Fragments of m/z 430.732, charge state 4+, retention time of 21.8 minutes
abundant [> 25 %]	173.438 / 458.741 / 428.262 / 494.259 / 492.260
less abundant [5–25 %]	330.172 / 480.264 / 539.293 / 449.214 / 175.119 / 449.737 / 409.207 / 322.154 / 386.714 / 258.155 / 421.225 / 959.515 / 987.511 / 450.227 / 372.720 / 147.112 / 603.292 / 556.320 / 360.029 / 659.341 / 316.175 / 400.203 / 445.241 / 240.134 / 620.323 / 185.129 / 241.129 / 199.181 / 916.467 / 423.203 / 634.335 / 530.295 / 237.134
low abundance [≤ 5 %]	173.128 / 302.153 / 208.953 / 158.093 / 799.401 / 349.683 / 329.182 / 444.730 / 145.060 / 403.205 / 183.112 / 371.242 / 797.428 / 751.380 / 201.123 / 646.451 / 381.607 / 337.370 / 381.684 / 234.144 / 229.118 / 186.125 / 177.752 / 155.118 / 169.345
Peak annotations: y1 +R = 175.119, y2 +M[Oxidation] = 322.154, y4 +GL = 492.260, y5 +Q = 620.323, b2 +VH = 237.134, b4 +RH = 530.295, b5 +E = 659.341, b5++ = 330.172, b6++ +L = 386.714, b8 +SG = 916.467, b8++ = 458.741, b9 +A = 987.511, b9++ = 494.259, y1-NH3 = 158.093, y2-CH4SO = 258.155, y3-CH4SO = 371.242, y4-CH4SO = 428.262, y5-CH4SO = 556.320, y5-NH3 = 603.292, y5-NH3++ = 302.153, b7-H2O++ = 421.225, b8-H2O++ = 449.737, b8-NH3++ = 450.227, b12-H2O++ = 634.335, a9 = 959.515, internal LSGA = 329.182
Proposed sequence: VHRHELSGALQGLM[Oxidation]R (0.99)
Monoisotopic mass: 1718.8999 Da
Matched intensity: 52%
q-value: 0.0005
Source protein: Threonine--tRNA ligase (thrS, Q189B8)
Observed mass: 1718.899 Da
Order not shown by the fragments: V1-H2, R3-H4, S7-G8, G12-L13

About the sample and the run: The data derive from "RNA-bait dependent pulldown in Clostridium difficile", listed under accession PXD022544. The sample was prepared from Clostridioides difficile 630. The sample: strain: 630; material: cell lysate; extract: RNA-bait pull-down eluate (streptavidin beads). The digesting enzyme was trypsin. Measured on Orbitrap Fusion (HCD).